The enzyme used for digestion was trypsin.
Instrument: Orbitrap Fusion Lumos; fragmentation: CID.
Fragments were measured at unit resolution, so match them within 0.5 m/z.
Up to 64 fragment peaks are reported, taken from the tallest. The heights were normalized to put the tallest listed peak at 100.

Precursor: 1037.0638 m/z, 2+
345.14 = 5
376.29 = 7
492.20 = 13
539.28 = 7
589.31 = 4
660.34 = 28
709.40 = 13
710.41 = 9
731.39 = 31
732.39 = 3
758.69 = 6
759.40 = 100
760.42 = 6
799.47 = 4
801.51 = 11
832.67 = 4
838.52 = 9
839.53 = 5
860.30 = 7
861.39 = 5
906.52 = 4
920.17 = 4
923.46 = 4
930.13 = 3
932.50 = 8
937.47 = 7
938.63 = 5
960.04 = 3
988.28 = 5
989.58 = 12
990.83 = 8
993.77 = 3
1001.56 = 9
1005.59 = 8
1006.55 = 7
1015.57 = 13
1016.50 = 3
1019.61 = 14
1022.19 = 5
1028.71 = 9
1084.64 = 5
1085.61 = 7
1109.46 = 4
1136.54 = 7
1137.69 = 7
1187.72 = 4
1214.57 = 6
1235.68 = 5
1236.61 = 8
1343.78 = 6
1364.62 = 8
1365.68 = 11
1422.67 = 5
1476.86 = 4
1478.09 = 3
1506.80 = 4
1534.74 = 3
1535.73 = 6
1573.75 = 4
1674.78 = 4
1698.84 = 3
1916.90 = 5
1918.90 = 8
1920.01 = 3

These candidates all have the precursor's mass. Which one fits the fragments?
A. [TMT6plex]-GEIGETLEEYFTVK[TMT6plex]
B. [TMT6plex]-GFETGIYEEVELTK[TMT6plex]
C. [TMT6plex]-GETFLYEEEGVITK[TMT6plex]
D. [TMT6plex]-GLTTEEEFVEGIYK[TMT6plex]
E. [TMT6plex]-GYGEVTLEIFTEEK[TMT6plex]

Candidate D: [TMT6plex]-GLTTEEEFVEGIYK[TMT6plex]. Matching the b and y ions to the spectrum gives 3 for A, 2 for B, 1 for C, 13 for D and 1 for E.

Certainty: confident
Fragment annotation: 376.29 y1; 539.28 y2; 709.40 y4; 731.39 b5; 732.39 b5 13C; 838.52 y5; 839.53 y5 13C; 860.30 b6; 937.47 y6; 938.63 y6 13C; 989.58 b7; 1084.64 y7; 1136.54 b8; 1235.68 b9; 1364.62 b10; 1506.80 a12; 1534.74 b12